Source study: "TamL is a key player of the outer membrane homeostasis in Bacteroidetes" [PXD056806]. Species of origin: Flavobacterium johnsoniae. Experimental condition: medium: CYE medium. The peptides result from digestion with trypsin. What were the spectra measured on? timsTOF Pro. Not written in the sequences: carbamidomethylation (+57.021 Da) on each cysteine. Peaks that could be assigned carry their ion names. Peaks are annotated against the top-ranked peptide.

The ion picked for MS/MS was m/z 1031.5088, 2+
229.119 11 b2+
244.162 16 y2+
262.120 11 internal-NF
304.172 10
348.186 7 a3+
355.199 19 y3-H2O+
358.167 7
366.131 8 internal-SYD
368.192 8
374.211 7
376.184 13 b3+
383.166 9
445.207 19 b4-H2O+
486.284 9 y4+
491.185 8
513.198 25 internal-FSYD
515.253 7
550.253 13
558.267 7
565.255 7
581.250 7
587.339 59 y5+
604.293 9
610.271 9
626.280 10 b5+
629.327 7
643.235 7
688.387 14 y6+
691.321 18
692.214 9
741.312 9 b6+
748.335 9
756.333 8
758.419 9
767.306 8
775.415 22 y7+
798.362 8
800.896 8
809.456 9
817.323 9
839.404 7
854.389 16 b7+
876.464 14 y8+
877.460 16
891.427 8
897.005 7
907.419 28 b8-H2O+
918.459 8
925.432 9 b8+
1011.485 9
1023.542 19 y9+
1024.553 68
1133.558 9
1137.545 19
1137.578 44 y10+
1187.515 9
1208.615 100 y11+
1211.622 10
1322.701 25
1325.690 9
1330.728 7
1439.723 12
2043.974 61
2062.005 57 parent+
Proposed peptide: VEFSYDLANFTSTTLEPK
Probability correct: 0.50
Alternative assignments: VEFSYDLANFTSTTIEPK (0.50)
Mass alone cannot separate the I and L versions.
Observed mass: 2061.003 Da